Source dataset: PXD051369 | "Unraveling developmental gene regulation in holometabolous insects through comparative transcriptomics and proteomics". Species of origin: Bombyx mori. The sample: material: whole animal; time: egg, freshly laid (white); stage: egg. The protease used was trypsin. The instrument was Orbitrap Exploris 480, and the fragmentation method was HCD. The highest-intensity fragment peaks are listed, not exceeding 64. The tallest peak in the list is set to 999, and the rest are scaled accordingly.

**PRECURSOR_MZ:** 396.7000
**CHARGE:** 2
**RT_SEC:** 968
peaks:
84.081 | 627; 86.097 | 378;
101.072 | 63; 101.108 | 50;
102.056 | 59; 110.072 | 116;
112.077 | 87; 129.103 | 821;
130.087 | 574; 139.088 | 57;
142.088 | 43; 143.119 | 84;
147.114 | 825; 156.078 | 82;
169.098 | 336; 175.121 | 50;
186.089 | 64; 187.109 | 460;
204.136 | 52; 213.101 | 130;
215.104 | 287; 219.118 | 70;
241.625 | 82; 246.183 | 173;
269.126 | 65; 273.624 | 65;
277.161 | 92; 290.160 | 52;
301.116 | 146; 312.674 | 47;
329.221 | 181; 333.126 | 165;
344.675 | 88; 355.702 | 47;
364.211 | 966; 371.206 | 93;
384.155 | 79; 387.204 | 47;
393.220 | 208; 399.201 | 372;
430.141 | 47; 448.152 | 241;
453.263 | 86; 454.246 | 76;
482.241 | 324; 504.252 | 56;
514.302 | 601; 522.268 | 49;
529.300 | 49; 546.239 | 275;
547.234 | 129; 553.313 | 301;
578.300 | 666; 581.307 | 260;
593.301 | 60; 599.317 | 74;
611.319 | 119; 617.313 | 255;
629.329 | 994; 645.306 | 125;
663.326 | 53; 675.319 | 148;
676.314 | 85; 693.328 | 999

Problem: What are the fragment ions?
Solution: y1 +K 147.11 | y2 +V 246.18 | y3 +M(ox) 393.22 | y5 +GQ 578.30 | y6 +D 693.33 | b2 +VD 215.10 | y1-18 129.10 | y1-17 130.09 | y3-64 329.22 | y4-17 504.25 | y5-64 514.30 | y6-64 629.33 | y6-18 675.32 | a2 187.11 | int. DGQ 301.12 | int. GQM(ox) 333.13 | int. DGQM(ox) 448.15 | imm(K-17) 84.08 | imm(Q) 101.07 | imm(K) 101.11

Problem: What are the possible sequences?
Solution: VDGQM(ox)VK, 0.98

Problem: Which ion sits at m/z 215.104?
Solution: Peak at m/z 215.104, assigned b2: the first 2 residues (VD), charge 1+.

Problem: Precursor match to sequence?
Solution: We calculate m/z 396.6996, so the error is +0.9 ppm.

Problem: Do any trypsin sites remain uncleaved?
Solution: None were missed.